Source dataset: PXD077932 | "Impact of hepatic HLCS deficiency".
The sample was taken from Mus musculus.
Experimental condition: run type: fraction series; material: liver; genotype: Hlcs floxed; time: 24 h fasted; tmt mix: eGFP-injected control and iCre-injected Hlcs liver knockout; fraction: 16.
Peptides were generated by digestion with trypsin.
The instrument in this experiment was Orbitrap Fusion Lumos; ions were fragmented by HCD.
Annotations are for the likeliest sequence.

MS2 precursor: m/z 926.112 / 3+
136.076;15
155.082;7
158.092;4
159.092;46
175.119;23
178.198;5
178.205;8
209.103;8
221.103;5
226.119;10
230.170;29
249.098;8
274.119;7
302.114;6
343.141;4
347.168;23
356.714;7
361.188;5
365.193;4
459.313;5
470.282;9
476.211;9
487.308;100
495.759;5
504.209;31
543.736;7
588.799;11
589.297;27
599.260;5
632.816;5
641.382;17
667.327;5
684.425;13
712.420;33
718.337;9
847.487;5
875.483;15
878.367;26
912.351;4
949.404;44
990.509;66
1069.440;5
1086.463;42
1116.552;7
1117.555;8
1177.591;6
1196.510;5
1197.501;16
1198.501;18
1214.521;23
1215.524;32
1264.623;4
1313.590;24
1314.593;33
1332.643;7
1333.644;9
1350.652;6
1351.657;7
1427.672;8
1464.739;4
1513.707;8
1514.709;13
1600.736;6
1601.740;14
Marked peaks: [(136.08, "immonium Y"), (155.08, "internal-PG"), (158.09, "y1-NH3"), (159.09, "immonium W"), (175.12, "y1"), (209.10, "internal-HA"), (226.12, "internal-PGA"), (230.17, "intact tag"), (274.12, "internal-WS"), (302.11, "internal-DW"), (347.17, "y3"), (356.71, "b5^2"), (365.19, "internal-VQH"), (459.31, "a2"), (470.28, "b2-NH3"), (476.21, "y4"), (487.31, "b2"), (495.76, "b7^2"), (504.21, "internal-PGAYD"), (543.74, "y9^2"), (588.80, "b8^2"), (589.30, "y5"), (641.38, "b4"), (684.43, "a5"), (712.42, "b5"), (718.34, "y6"), (847.49, "a6"), (875.48, "b6"), (878.37, "y7"), (949.40, "y8"), (990.51, "b7"), (1069.44, "y9-NH3"), (1086.46, "y9"), (1196.51, "y10-H2O"), (1197.50, "y10-NH3"), (1198.50, "y10-NH3 M+1"), (1214.52, "y10"), (1215.52, "y10 M+1"), (1313.59, "y11"), (1314.59, "y11 M+1"), (1332.64, "b10-H2O"), (1333.64, "b10-H2O M+1"), (1350.65, "b10"), (1351.66, "b10 M+1"), (1513.71, "y13"), (1514.71, "y13 M+1"), (1600.74, "y14")]
Candidates, best first:
- K[TMT6plex]EPGAYDWSSIVQHAC[Carbamidomethyl]ELEGDR - very likely, 85%
- [TMT6plex]-KEPGAYDWSSIVQHAC[Carbamidomethyl]ELEGDR - long shot, 10%
Mods: a TMT 6/10/11-plex tag on K1 and carbamidomethylation on C16
Chemical formula: C117[13C]4H183N32[15N]O40S
Theoretical neutral mass: 2775.3125 Da
Intensity explained: 89%
Cleavages seen: 18 of 21
Protein match: Indolethylamine N-methyltransferase (Inmt, P40936)
Taxon: Mus musculus
Observed mass: 2775.314 Da
Order taken from the database: K1-E2, P3-G4, G20-D21